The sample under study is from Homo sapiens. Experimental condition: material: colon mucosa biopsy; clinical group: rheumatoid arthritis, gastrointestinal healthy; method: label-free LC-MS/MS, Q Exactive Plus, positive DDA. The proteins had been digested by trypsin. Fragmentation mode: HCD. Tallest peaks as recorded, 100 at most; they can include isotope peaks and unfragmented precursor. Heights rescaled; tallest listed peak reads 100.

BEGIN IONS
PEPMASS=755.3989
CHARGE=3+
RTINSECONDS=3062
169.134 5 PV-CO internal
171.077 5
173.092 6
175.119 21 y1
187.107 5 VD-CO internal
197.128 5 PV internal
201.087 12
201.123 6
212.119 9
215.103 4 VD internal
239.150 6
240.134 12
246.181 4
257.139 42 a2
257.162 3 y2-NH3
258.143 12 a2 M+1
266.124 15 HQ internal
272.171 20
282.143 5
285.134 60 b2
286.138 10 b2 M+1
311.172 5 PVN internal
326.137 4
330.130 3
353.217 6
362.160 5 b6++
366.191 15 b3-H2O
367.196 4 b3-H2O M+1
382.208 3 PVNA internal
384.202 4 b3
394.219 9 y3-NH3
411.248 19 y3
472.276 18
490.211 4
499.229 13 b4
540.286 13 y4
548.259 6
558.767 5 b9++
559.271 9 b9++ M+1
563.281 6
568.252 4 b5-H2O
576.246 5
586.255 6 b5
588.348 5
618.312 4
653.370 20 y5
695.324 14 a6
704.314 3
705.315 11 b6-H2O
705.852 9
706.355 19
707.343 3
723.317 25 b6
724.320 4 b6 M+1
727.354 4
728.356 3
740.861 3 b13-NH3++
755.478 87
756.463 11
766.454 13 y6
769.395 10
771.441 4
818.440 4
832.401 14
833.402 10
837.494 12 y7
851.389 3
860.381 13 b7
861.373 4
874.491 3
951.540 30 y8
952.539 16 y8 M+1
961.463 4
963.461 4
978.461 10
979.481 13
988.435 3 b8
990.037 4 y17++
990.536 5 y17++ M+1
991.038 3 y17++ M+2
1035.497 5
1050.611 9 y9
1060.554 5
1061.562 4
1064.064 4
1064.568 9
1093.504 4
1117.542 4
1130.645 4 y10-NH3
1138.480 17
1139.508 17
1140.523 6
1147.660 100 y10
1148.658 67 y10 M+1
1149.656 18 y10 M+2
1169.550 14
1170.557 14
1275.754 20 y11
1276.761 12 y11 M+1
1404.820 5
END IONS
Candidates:
1. HFVDSHHQKPVNAIIEHVR picked at isotope +1, probability 0.90
Calculated mass: 2262.1770 Da
Explained intensity: 60%
Species: Homo sapiens
Precursor neutral mass: 2263.175 Da (M+1 peak)
Order taken from the database: H1-F2, H17-V18